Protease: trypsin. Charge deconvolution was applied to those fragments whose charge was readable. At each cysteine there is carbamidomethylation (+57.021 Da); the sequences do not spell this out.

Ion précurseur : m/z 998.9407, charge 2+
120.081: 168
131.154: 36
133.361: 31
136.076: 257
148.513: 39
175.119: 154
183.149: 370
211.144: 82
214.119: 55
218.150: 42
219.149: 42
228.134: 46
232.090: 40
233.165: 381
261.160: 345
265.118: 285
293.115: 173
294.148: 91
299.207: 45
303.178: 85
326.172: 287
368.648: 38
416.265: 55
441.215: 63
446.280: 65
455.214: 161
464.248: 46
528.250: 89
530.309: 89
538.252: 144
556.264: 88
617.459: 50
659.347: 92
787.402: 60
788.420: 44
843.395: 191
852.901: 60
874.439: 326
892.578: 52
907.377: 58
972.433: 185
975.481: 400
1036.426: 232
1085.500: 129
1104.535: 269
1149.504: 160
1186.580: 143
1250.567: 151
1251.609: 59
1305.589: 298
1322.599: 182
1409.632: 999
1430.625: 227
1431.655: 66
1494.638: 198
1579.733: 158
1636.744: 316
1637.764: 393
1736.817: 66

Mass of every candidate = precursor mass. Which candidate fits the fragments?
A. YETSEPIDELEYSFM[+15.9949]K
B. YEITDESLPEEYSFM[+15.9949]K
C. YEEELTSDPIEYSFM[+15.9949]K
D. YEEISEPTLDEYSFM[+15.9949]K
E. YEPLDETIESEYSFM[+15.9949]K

E, that is, YEPLDETIESEYSFM[+15.9949]K.

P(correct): 0.99
Ions assigned: 294.15 [y2] | 441.22 [y3] | 528.25 [y4] | 907.38 [y7] | 1036.43 [y8] | 1149.50 [y9] | 1250.57 [y10] | 1494.64 [y12] | 852.90 [y14^2] | 293.12 [b2] | 464.25 [y4-CH4SO] | 972.43 [y8-CH4SO] | 1430.63 [y12-CH4SO] | 265.12 [a2] | 326.17 [int(PLD)] | 455.21 [int(EPLD)] | 556.26 [int(PLDET)] | 120.08 [immonium F] | 136.08 [immonium Y]